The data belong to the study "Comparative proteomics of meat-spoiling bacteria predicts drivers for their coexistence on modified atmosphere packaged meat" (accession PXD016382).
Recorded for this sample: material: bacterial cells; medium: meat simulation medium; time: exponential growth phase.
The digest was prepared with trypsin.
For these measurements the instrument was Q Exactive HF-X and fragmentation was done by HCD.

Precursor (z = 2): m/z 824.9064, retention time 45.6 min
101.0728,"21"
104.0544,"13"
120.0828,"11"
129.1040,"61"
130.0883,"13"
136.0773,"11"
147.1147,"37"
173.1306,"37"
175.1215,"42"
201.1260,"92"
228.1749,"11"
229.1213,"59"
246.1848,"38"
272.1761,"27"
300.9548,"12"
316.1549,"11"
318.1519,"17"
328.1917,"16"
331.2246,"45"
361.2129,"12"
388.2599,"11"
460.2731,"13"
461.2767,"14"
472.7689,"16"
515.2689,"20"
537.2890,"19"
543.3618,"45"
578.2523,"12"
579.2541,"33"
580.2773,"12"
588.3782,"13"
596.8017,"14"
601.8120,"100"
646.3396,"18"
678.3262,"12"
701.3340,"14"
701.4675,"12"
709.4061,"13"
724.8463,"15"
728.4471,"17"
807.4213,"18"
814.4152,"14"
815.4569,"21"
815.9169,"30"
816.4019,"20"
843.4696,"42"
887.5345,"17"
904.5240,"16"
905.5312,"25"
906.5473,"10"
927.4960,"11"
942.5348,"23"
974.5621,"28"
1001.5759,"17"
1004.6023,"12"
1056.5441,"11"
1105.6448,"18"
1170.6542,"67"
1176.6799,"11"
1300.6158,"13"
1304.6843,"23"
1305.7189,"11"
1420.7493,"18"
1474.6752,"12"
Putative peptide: SLMDEELLEEERR (prob. 99%)
Chemical formula: C67H113N19O27S | Calculated mass: 1647.7774 Da | Precursor mass error: +12.6 ppm | Cleavages seen: 7 of 12
Labelled peaks: 601.8120 y9++, 201.1260 b2, 331.2246 y2, 175.1215 y1, 173.1306 a2, 537.2890 y8++, 472.7689 y7++, 724.8463 y11++, 814.4152 y6-NH3, 701.3340 y5-NH3, 104.0544 imm(M), 460.2731 y3, 1300.6158 y10-NH3, 927.4960 y7-NH3, 1056.5441 y8-NH3